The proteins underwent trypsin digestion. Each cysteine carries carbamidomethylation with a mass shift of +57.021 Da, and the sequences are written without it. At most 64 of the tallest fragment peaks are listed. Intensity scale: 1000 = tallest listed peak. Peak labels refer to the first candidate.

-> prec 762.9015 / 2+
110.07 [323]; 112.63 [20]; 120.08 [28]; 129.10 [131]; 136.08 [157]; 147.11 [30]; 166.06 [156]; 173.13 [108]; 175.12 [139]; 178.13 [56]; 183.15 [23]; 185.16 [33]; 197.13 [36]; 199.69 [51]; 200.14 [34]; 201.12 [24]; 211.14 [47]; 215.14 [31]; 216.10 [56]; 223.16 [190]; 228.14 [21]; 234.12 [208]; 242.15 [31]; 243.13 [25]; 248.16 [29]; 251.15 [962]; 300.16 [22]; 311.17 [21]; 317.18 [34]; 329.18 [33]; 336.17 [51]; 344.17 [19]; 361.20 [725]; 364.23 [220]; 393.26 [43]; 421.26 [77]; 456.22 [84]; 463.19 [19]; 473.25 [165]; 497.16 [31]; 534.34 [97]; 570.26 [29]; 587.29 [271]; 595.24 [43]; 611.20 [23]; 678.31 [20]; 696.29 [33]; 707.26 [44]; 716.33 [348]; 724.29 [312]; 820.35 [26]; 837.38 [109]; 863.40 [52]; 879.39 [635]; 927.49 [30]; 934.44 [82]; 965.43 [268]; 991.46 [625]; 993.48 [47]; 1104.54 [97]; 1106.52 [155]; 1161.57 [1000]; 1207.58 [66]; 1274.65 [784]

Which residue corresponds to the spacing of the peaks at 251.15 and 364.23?
Measured gap 113.08 versus residue mass 113.08: a match to leucine or isoleucine (L/I).

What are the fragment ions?
y_1 175.12, y_2 361.20, y_8 863.40, y_9 934.44, y_10 991.46, y_11 1104.54, y_12 1161.57, y_13 1274.65, b_2 251.15, b_3 364.23, b_4 421.26, b_5 534.34, y_2-NH3 344.17, a_2 223.16, a_4 393.26, internal-IGA 242.15, Imm-H 110.07

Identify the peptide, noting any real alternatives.
LHIGIGAVSSGGDWR
Certainty: firm, 99%
Further peaks fit a co-eluting peptide: LNHDDELQLTNLYENPNSR, 3+, precursor 762.37. Ions: b_2 228.14, y_4 473.25, y_5 587.29, b_5 595.24, y_6 716.33, b_6 724.29, b_7 837.38, y_7 879.39, b_8 965.43, y_9 1106.52